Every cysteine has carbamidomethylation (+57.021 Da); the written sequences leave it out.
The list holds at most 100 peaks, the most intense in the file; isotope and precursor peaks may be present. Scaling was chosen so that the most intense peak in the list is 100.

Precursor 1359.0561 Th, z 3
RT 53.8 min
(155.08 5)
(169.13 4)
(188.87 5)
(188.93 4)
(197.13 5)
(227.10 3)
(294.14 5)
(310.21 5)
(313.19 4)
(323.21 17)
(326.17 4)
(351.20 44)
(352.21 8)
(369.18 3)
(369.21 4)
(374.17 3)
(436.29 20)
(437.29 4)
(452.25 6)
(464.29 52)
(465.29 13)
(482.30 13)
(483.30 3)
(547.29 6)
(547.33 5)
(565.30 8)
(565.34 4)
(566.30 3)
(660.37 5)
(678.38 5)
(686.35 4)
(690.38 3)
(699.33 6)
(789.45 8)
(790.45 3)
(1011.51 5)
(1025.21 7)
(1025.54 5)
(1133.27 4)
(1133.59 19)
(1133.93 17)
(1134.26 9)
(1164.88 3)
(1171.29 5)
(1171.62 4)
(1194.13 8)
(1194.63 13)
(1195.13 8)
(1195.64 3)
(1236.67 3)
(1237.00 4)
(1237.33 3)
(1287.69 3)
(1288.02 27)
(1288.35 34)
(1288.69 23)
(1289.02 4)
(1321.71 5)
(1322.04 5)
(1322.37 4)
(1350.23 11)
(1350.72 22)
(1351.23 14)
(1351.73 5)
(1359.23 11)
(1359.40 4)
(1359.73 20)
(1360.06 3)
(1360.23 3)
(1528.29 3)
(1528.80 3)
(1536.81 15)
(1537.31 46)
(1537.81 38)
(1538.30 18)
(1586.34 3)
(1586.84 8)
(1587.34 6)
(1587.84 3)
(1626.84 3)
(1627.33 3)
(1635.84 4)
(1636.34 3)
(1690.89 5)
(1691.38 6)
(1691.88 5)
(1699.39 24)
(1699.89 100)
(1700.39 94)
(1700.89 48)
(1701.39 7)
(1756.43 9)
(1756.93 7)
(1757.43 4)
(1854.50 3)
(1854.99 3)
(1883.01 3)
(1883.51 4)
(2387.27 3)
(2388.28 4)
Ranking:
1. (ac)-ATPGPVIPEVPFEPSKPPVIEGLSPTVYRNPESFKEK, probability 0.90
Elemental formula: C189H292N44O56
Calculated mass: 4074.1354 Da
Share of listed intensity explained: 29%
Bonds covered: 9 of 36
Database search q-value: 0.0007
Protein match: HIG1 domain family member 2A, mitochondrial (HIGD2A, Q9BW72)
Precursor neutral mass: 4074.146 Da
Order not shown by the fragments: A1-T2, P3-G4, P5-V6, P8-E9, P11-E13, P14-K16, V19-K37
Assigned peaks:
* 1537.31 = y27^2 M+1
* 1537.81 = y27^2 M+2
* 1699.39 = y30^2
* 1350.72 = y24^2 M+1
* 1538.30 = y27^2 M+3
* 1536.81 = y27^2
* 1351.23 = y24^2 M+2
* 1194.63 = y21^2 M+1
* 1350.23 = y24^2
* 1586.84 = y28^2 M+1
* 1194.13 = y21^2
* 1195.13 = y21^2 M+2
* 565.30 = b6
* 1691.38 = y30-17^2 M+1
* 547.29 = b6-18
* 1587.34 = y28^2 M+2
* 678.38 = b7
* 1691.88 = y30-17^2 M+2
* 1690.89 = y30-17^2
* 1351.73 = y24^2 M+3
* 294.14 = b3-18
* 660.37 = b7-18
* 2388.28 = y21 M+1
* 1287.69 = y35^3
* 1883.01 = b18
* 369.18 = b4
* 1854.99 = a18
* 1586.34 = y28^2
* 1587.84 = y28^2 M+3
* 566.30 = b6 M+1
* 1195.64 = y21^2 M+3
* 2387.27 = y21
* 1528.80 = y27-17^2 M+1
* 1528.29 = y27-17^2

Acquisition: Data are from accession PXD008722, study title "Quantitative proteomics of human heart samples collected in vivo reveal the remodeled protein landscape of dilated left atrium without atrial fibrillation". Organism of origin: Homo sapiens. Recorded for this sample: material: right atrium biopsy; clinical group: mitral valve regurgitation; fraction: 5. Digestion of the proteins employed trypsin. The spectra come from Q Exactive, and fragmentation was by HCD.